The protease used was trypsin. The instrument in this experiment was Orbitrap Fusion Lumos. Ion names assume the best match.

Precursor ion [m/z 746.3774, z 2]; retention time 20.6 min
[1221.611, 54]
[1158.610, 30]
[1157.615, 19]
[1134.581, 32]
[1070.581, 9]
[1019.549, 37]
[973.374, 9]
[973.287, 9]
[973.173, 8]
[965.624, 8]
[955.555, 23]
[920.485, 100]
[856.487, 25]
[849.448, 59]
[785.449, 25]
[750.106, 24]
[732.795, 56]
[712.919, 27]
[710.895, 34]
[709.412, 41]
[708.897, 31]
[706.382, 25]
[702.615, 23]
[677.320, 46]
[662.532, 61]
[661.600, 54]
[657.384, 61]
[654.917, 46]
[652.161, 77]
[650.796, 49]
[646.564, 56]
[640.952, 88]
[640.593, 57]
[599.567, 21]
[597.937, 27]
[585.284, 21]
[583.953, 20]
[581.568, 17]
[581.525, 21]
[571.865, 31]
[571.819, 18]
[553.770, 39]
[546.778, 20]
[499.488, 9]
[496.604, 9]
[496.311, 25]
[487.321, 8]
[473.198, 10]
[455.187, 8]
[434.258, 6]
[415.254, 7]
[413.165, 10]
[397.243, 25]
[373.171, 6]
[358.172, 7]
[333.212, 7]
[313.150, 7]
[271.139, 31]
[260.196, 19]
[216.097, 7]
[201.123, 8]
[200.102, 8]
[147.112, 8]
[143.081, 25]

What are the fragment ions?
147.112 -> y1 +K | 260.196 -> y2 +L | 487.321 -> y4 +NI | 849.448 -> y7 +TM[+15.9949]N | 920.485 -> y8 +A | 1019.549 -> y9 +V | 1134.581 -> y10 +D | 1221.611 -> y11 +S | 143.081 -> b2 +AA | 271.139 -> b3 +Q | 358.172 -> b4 +S | 473.198 -> b5 +D | 785.449 -> y7-CH4SO | 856.487 -> y8-CH4SO | 955.555 -> y9-CH4SO | 1070.581 -> y10-CH4SO | 1157.615 -> y11-CH4SO | 455.187 -> b5-H2O | 373.171 -> int. SDVA

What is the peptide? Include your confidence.
AAQSDVATM[+15.9949]NNILK
Confidence: 99%

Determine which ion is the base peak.
The ion y8 gives the peak at m/z 920.485; it corresponds to the last 8 residues (ATMNNILK), charge 1+.

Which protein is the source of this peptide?
Dynein heavy chain (SS50377_20700, A0A9P8M0H3), residues 181 to 194; the same sequence is also encoded elsewhere (other genes: 1).

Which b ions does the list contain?
b2, b3, b4 and b5.